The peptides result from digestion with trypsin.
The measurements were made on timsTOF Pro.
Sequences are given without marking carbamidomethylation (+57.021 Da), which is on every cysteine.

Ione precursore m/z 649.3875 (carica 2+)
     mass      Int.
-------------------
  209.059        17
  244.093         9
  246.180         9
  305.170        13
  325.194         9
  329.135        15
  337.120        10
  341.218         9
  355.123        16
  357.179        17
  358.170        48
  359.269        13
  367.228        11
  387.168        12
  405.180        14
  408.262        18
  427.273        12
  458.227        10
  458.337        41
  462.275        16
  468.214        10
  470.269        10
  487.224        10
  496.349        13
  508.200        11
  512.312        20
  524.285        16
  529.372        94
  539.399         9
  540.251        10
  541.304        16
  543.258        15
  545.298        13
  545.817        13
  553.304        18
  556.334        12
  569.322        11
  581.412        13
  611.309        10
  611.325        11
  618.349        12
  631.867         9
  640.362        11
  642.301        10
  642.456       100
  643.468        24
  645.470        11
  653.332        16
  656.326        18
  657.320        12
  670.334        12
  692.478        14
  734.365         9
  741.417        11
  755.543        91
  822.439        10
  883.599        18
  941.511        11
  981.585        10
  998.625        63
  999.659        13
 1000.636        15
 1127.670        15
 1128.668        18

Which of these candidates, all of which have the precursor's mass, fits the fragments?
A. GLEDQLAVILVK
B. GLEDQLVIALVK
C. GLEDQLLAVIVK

C
Matches (b and y ions) = 8 for A, 8 for B and 10 for C.

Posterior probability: 0.99
Identified fragments: 244.093: internal DQ | 246.180: y2 | 357.179: internal DQL | 359.269: y3 | 458.337: y4 | 529.372: y5 | 642.456: y6 | 656.326: b6 | 755.543: y7 | 822.439: b8-H2O | 883.599: y8 | 998.625: y9 | 1127.670: y10 | 1128.668: y10 isotope